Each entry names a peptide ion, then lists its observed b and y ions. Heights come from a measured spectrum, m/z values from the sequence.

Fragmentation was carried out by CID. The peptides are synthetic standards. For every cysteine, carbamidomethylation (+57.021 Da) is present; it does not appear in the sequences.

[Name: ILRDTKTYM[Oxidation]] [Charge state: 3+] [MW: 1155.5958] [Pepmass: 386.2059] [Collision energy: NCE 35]
Ion m/z | Rel. Int. % | annotation
----- | ----- | -----
166.053 | 20.5 | y(1)
227.175 | 7.7 | b(2)
249.655 | 12.8 | b(4)++
329.117 | 7.7 | y(2)
330.157 | 17.9 | y(5)++
364.227 | 28.2 | b(6)++
414.751 | 7.7 | b(7)++
430.164 | 30.8 | y(3)
465.721 | 71.8 | y(7)++
496.282 | 46.1 | b(8)++
498.303 | 41.0 | b(4)
522.263 | 100.0 | y(8)++
558.259 | 7.7 | y(4)
659.307 | 5.1 | y(5)
$$$$

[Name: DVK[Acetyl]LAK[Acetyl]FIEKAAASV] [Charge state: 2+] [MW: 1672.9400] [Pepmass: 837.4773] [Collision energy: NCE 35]
Ion m/z | Rel. Int. % | annotation
----- | ----- | -----
276.155 | 2.0 | y(3)
347.193 | 1.0 | y(4)
500.297 | 1.0 | b(8)++
546.325 | 2.0 | y(6)
569.329 | 2.0 | b(5)
628.866 | 18.0 | b(10)++
664.385 | 42.0 | b(11)++
675.367 | 1.0 | y(7)
699.903 | 100.0 | b(12)++
730.430 | 1.0 | y(13)++
735.422 | 92.0 | b(13)++
739.435 | 5.0 | b(6)
778.938 | 72.0 | b(14)++
779.964 | 3.0 | y(14)++
788.451 | 1.0 | y(8)
886.503 | 1.0 | b(7)
999.587 | 2.0 | b(8)
1105.625 | 1.0 | y(10)
1128.630 | 3.0 | b(9)
1256.725 | 2.0 | b(10)
1327.762 | 5.0 | b(11)
1398.799 | 7.0 | b(12)
$$$$

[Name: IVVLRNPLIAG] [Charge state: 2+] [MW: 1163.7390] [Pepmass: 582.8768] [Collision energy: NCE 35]
Ion m/z | Rel. Int. % | annotation
----- | ----- | -----
213.160 | 4.0 | b(2)
260.160 | 4.0 | y(3)
312.228 | 2.0 | b(3)
396.758 | 2.0 | b(7)++
425.312 | 1.0 | b(4)
453.300 | 33.0 | b(8)++
470.297 | 5.0 | y(5)
476.801 | 5.0 | y(9)++
509.842 | 100.0 | b(9)++
526.335 | 1.0 | y(10)++
545.361 | 66.0 | b(10)++
695.456 | 5.0 | b(6)
740.441 | 3.0 | y(7)
792.509 | 1.0 | b(7)
853.525 | 3.0 | y(8)
905.593 | 19.0 | b(8)
952.594 | 9.0 | y(9)
1018.677 | 7.0 | b(9)
$$$$

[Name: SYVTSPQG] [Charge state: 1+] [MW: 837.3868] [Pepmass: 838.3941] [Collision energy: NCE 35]
Ion m/z | Rel. Int. % | annotation
----- | ----- | -----
251.103 | 1.0 | b(2)
301.151 | 100.0 | y(3)
388.183 | 11.0 | y(4)
489.230 | 19.0 | y(5)
538.251 | 12.0 | b(5)
588.299 | 9.0 | y(6)
635.304 | 3.0 | b(6)
763.362 | 8.0 | b(7)
$$$$

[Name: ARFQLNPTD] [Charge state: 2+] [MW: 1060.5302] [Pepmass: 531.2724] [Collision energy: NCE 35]
Ion m/z | Rel. Int. % | annotation
----- | ----- | -----
228.146 | 2.0 | b(2)
235.092 | 3.0 | y(2)
332.145 | 84.0 | y(3)
365.703 | 1.0 | b(6)++
414.230 | 8.0 | b(7)++
446.188 | 20.0 | y(4)
464.754 | 86.0 | b(8)++
495.754 | 2.0 | y(8)++
503.272 | 5.0 | b(4)
559.272 | 3.0 | y(5)
616.357 | 23.0 | b(5)
687.331 | 1.0 | y(6)
730.399 | 100.0 | b(6)
834.399 | 4.0 | y(7)
$$$$

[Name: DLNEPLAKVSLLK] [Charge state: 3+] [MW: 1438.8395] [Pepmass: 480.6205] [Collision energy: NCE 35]
Ion m/z | Rel. Int. % | annotation
----- | ----- | -----
229.118 | 18.1 | b(2)
343.161 | 1.4 | b(3)
344.242 | 2.8 | y(6)++
379.760 | 2.8 | y(7)++
436.302 | 1.4 | y(8)++
460.313 | 2.8 | y(4)
484.829 | 6.9 | y(9)++
549.350 | 15.3 | y(10)++
559.381 | 2.8 | y(5)
606.372 | 100.0 | y(11)++
$$$$